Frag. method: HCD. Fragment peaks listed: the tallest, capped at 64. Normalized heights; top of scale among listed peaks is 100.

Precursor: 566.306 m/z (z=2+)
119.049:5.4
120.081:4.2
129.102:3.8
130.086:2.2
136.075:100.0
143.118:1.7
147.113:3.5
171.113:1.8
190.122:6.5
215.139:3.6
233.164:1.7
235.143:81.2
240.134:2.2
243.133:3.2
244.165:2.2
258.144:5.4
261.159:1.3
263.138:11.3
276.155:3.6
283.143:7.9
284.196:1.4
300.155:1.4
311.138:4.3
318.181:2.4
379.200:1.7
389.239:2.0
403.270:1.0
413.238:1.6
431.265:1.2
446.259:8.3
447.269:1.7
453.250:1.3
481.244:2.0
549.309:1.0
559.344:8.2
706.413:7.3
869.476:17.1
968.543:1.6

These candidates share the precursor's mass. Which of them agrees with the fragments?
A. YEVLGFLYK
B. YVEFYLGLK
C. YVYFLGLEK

Answer: C, YVYFLGLEK. Ion matches (b and y): 2 for A, 4 for B and 9 for C.

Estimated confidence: firm, 99%
Annotation:
Imm-F	120.081
y1-H2O	129.102
y1-NH3	130.086
Imm-Y	136.075
internal-LG-CO	143.118
y1	147.113
internal-LG	171.113
internal-LE-CO	215.139
internal-FL-CO	233.164
a2	235.143
internal-LE	243.133
y2-H2O	258.144
internal-FL	261.159
b2	263.138
y2	276.155
internal-YF-CO	283.143
internal-LGL	284.196
internal-GLE	300.155
internal-YF	311.138
internal-FLG	318.181
y3	389.239
internal-LGLE	413.238
internal-FLGL	431.265
y4	446.259
internal-YFLG	481.244
y5	559.344
y6	706.413
y7	869.476
y8	968.543